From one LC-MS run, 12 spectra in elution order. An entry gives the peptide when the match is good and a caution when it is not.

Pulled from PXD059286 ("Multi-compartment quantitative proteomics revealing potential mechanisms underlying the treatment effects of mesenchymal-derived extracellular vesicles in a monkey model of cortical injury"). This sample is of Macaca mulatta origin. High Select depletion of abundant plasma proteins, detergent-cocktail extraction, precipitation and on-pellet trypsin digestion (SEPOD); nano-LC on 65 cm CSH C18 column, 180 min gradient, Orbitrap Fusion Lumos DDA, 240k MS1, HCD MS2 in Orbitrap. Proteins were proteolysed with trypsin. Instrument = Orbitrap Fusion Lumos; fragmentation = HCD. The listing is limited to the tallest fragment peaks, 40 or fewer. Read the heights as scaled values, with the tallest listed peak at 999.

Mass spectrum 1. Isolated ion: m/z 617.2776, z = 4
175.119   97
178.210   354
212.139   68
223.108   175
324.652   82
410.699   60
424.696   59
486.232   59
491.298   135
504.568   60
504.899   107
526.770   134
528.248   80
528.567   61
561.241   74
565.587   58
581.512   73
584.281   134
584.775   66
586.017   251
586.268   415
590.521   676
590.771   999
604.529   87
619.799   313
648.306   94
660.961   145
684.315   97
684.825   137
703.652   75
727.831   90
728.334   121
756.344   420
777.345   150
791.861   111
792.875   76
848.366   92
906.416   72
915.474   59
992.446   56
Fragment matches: nothing assigned
Best hit: no reliable match

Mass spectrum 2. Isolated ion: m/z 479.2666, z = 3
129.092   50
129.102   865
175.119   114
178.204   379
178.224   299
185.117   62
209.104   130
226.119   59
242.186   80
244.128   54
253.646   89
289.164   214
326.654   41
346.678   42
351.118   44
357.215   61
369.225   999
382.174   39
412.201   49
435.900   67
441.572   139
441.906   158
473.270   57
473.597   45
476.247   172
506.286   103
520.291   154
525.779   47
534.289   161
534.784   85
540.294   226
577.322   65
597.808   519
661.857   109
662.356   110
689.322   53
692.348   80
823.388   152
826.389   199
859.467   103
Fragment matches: y1 = 175.12, b2 = 242.19, y5++ = 346.68, y9++ = 597.81, y5 = 692.35
Best hit: KIQNFLNQKM(ox)R (less likely)

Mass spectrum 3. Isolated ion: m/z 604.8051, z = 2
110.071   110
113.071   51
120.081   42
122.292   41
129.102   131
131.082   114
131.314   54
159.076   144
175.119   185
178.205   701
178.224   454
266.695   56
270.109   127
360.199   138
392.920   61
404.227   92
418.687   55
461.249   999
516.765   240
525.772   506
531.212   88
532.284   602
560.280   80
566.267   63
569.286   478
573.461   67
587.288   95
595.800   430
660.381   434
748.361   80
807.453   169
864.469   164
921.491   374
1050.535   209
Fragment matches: immonium H = 110.07, a2 = 131.08, b2 = 159.08, y1 = 175.12, b3-H2O = 270.11, y8++ = 461.25, y9-H2O++ = 516.77, y9++ = 525.77, y10-H2O++ = 560.28, y10++ = 569.29, precursor-H2O++ = 595.80, y8 = 921.49, y9 = 1050.54
Best hit: ASEPNHVELGR (more likely than not)

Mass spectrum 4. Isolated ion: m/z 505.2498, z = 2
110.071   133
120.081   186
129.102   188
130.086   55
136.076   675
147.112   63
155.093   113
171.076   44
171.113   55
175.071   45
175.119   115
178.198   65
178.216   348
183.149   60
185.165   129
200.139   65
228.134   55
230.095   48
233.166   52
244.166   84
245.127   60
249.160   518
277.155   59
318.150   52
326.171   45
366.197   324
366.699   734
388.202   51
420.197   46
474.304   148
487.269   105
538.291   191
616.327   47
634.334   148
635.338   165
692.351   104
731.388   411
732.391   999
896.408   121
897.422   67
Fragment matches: nothing assigned
Best hit: unidentified

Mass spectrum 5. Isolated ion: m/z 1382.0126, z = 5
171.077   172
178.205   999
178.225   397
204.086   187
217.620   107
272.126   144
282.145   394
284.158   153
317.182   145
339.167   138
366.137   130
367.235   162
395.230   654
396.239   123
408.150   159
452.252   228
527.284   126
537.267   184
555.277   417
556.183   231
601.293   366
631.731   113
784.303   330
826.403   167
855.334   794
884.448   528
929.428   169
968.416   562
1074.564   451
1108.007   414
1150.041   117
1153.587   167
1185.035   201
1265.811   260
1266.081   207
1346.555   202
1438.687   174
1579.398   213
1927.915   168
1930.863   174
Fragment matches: nothing assigned
Best hit: none found

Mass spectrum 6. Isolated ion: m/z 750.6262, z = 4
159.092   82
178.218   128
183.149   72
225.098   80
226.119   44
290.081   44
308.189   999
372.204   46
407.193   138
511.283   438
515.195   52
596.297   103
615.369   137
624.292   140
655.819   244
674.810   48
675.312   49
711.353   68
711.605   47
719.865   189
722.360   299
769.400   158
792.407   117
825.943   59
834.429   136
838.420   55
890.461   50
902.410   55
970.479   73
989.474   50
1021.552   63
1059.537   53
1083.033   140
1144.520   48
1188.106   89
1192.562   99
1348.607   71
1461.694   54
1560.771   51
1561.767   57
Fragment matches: immonium W = 159.09, int. SH = 225.10, int. PQ = 226.12, int. C(cam)E = 290.08, y5++ = 308.19, int. PPPD = 407.19, y9++ = 511.28, int. PQC(cam)E = 515.20, a6 = 596.30, y5 = 615.37, b6 = 624.29, y11++ = 655.82, b12++ = 674.81, b12++ isotope = 675.31, y12-NH3++ = 711.35, y12++ = 719.87, y18+++ = 722.36, y13++ = 769.40, y20+++ = 792.41, y14++ = 825.94, b8 = 834.43, y15++ = 890.46, y16++ = 970.48, b17++ = 989.47, y9 = 1021.55, b10 = 1059.54, y18++ = 1083.03, y20++ = 1188.11, b21++ = 1192.56, b12 = 1348.61, b13 = 1461.69, b14 = 1560.77, b14 isotope = 1561.77
Best hit: GVGWSHPLPQC(cam)EIVKC(cam)EPPPDIRNGR at M+1 (highly likely)

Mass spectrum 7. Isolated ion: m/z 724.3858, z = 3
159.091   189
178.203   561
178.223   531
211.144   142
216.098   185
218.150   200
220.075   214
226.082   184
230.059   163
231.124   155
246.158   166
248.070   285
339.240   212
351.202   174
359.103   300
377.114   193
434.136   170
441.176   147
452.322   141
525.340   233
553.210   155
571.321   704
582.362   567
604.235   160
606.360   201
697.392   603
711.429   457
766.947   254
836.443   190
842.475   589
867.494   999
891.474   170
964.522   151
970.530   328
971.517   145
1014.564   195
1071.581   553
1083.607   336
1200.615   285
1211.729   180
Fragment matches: a2 = 216.10, b2-H2O = 226.08, y2 = 246.16, int. PIK = 339.24, b4-H2O = 441.18, int. PIKL = 452.32, y5 = 571.32, b5-H2O = 604.24, y11++ = 606.36, y13++ = 711.43, y14-NH3++ = 766.95, y8 = 842.48, y17++ = 964.52, y9 = 970.53, y10 = 1083.61, y11 = 1211.73
Best hit: ENSQYQPIKLQGTLPVEAR (highly likely)
Probably mixed in: C(cam)SEGFGIDGPPIAK, charge 2, m/z 724.35; its peaks: y2 = 218.15, b2 = 248.07, b3 = 377.11, b4 = 434.14, y5 = 525.34, y6 = 582.36, y7 = 697.39, y9 = 867.49, y10 = 1014.56, y11 = 1071.58

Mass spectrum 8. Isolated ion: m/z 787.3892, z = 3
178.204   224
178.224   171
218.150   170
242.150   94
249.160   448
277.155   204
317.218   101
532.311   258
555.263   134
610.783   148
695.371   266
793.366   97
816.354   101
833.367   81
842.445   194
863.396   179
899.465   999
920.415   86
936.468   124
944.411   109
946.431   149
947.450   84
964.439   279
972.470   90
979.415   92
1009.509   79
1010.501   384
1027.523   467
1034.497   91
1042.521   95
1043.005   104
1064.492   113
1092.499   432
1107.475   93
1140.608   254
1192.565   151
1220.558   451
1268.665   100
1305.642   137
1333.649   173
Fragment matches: nothing assigned
Best hit: no reliable match

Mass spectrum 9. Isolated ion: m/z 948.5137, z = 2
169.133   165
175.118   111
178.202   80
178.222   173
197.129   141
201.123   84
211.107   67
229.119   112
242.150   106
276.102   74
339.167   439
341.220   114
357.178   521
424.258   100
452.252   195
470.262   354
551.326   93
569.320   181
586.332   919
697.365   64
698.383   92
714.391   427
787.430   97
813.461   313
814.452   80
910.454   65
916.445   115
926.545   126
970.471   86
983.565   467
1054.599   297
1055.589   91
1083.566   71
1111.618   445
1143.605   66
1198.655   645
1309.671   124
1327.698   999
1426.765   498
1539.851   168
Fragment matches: nothing assigned
Best hit: unidentified

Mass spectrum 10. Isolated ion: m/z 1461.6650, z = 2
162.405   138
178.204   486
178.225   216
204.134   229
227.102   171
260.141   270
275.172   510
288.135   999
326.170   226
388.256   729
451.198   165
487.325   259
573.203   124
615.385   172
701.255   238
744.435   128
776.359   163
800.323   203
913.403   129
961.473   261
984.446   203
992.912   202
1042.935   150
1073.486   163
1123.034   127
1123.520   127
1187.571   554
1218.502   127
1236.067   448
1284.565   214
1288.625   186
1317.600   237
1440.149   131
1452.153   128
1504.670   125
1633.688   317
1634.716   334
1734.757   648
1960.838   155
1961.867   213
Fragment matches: nothing assigned
Best hit: no confident match

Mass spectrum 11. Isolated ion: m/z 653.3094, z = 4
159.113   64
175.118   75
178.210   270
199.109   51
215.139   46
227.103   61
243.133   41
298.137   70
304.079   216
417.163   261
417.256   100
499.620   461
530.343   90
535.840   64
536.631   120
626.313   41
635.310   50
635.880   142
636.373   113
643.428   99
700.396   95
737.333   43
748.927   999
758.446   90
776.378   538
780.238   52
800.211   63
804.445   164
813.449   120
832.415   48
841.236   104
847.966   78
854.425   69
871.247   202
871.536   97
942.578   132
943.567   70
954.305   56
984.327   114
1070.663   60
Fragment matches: nothing assigned
Best hit: not identified

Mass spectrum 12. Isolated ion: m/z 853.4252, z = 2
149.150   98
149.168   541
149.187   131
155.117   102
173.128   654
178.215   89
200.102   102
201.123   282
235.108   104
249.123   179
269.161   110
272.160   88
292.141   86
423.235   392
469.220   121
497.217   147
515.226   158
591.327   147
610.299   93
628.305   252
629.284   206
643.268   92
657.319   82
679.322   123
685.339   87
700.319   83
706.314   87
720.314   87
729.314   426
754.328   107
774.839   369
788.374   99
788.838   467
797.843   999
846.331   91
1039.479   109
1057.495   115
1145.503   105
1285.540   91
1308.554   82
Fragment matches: nothing assigned
Best hit: unknown